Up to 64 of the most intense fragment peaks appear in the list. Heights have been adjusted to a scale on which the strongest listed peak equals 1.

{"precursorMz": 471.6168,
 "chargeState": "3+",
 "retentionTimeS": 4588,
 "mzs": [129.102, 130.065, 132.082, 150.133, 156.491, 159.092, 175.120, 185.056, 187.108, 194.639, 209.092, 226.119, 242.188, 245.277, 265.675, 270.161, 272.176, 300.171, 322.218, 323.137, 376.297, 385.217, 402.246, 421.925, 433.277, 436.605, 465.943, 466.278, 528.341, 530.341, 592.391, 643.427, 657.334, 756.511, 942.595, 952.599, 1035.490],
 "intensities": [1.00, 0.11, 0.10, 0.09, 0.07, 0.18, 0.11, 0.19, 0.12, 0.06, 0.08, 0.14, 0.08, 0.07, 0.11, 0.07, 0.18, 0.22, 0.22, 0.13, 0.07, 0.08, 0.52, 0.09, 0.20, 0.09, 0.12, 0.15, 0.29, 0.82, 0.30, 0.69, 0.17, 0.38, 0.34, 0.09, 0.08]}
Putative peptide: DNKIWLLKNIR (confidence 0.99)
PTMs: none
Chemical formula: C65H109N19O16
Calculated monoisotopic mass: 1411.8300 Da
Error: -1.0 ppm
Share of listed intensity explained: 66%
Bond coverage: 9 of 10
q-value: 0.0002
Protein match: Stress-activated map kinase-interacting protein 1 (LOC113494528, A0A7E5VK86)
Position in protein: 5-15
Organism: Trichoplusia ni
Order taken from the database: N9-I10
Annotated peaks:
175.120 y1
402.246 y3
530.341 y4
265.675 y4^2+
643.427 y5
322.218 y5^2+
756.511 y6
942.595 y7
528.341 y8^2+
592.391 y9^2+
433.277 y10^3+
657.334 b5
385.217 y3-NH3
465.943 precursor-NH3^3+
242.188 KI internal
272.176 IW-CO internal
300.171 IW internal
159.092 imm. W
466.278 precursor-NH3^3+ 13C

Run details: The specimen is from Trichoplusia ni. Recorded for this sample: strain: High Five cells; material: purified recombinant human UBR4/KCMF1/CALM1 complex with copurified insect proteins; extract: HisTrap affinity and size-exclusion purification. Protein cleavage by Asp-N. Fragmentation by HCD; spectra measured on Orbitrap Exploris 480.